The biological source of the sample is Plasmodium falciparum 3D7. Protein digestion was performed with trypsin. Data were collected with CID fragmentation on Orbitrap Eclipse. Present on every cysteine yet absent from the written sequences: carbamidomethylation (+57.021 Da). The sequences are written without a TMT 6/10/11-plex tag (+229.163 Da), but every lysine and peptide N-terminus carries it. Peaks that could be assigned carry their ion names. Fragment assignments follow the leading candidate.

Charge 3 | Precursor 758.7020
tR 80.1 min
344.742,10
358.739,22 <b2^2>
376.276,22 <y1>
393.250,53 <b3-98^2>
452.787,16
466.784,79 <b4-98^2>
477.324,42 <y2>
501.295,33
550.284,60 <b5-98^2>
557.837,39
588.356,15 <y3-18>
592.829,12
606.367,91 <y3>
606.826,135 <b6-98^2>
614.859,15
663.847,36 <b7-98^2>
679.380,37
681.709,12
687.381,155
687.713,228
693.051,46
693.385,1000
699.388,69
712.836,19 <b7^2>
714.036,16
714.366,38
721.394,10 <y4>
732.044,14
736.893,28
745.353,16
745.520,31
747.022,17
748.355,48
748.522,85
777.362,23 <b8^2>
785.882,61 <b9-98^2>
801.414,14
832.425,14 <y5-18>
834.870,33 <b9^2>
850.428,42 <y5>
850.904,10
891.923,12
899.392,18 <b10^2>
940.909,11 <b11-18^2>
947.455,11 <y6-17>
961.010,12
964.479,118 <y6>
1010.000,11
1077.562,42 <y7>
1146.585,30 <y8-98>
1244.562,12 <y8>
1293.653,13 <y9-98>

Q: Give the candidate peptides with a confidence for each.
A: KES(+79.97)FS(+79.97)INEDETK (confidence 0.99)

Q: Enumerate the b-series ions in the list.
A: b2, b7, b8, b9 and b10.

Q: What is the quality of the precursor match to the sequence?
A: Computed m/z 758.7019, giving +0.2 ppm error.